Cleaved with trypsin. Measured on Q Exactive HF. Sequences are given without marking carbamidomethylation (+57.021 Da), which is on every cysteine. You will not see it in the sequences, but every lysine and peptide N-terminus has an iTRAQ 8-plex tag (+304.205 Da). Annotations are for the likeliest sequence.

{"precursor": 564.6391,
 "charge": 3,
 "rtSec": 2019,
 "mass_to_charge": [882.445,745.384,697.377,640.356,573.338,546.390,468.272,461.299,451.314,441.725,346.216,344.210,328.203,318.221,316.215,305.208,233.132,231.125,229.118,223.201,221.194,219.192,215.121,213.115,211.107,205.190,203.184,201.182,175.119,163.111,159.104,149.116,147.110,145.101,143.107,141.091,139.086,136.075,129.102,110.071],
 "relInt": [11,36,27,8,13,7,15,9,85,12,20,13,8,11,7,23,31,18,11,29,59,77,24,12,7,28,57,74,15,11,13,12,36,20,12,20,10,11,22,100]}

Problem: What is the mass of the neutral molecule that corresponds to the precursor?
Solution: Evaluating 3 × (m/z − 1.00728) gives 1690.895 Da.

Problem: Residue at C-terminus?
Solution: Arginine, written R.

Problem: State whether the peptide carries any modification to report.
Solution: Yes, namely deamidation on N8.

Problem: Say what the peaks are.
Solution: 175.119 [y1+]; 573.338 [y5+]; 745.384 [y7+]; 882.445 [y8+]; 441.725 [y8++]; 468.272 [b1+]; 640.356 [b3+]; 697.377 [b4+]; 328.203 [y3-NH3+]; 110.071 [imm. H]; 136.075 [imm. Y]

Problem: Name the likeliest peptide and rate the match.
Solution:
#1 YTAGIHGN[Deamidated]EVLGR - very high